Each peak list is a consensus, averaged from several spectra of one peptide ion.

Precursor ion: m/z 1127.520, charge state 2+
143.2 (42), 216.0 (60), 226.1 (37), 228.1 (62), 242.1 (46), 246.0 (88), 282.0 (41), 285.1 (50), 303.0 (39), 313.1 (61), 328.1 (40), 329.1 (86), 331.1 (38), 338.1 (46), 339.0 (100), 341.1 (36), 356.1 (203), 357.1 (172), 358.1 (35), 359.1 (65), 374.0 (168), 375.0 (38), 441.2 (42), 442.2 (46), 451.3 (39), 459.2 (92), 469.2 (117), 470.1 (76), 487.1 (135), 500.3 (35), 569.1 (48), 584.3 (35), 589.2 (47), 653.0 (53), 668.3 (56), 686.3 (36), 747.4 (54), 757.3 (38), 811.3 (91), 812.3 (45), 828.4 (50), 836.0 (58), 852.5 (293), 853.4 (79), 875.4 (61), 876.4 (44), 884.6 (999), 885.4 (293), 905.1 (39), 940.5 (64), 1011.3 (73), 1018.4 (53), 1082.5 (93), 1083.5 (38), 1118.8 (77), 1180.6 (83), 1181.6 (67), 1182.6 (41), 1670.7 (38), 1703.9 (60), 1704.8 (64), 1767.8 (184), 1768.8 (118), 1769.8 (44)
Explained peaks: y8 811.3 | y9 +E 940.5 | y10 +A 1011.3 | y11 +A 1082.5 | y17 1670.7 | y17²⁺ 836.0 | y18 +P 1767.8 | y18²⁺ 884.6 | b2 +QS 216.0 | b3 +S 303.0 | b4 +A 374.0 | b5 +L 487.1 | b6 +P 584.3 | b3-H2O 285.1 | b4-H2O 356.1 | b5-H2O 469.2 | a5 459.2 | b4+i 375.0 | y8+i 812.3 | y11+i 1083.5 | y18+i 1768.8
Assignment: QSSALPPSMSSVAAEGTGSTM[+15.9949]NK, secure, 99%
Elemental formula: C90H152N26O37S2 | Theoretical neutral mass: 2253.0253 Da | Cleavages seen: 9 of 22 | Source protein: Sucrose-phosphate synthase (SPS, P31927)

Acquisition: The analysed material came from Zea mays. Fragmentation type: HCD. Low-resolution MS/MS; allow 0.5 m/z on fragment masses.